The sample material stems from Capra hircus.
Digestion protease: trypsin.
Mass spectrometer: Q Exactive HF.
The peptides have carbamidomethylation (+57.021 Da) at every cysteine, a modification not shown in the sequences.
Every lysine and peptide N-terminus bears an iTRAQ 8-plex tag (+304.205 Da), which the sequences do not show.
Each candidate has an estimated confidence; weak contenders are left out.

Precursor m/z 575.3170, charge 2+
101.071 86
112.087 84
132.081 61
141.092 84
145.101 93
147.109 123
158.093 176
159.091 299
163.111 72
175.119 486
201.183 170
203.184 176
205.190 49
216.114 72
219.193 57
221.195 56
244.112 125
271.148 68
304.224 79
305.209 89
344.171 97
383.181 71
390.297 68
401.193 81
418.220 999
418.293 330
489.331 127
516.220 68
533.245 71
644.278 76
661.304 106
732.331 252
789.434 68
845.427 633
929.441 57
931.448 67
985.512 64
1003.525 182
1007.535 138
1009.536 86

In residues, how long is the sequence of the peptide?
The peptide has 7 residues.

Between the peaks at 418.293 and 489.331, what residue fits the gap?
The interval measures 71.038 and matches alanine (A), residue mass 71.037.

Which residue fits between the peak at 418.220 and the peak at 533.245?
A gap of 115.025 fits aspartate (D), residue mass 115.027.

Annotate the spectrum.
175.12 → y1 +R
418.22 → y3 +GW
533.25 → y4 +D
661.30 → y5 +Q
732.33 → y6 +A
418.29 → b1 +L
489.33 → b2 +A
789.43 → b5 +QDG
158.09 → y1-NH3
344.17 → y2-NH3
401.19 → y3-NH3
516.22 → y4-NH3
644.28 → y5-NH3
390.30 → a1
101.07 → imm(Q)
112.09 → imm(R-NH3)
159.09 → imm(W)
305.21 → cleaved tag

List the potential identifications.
LAQDGWR - 0.99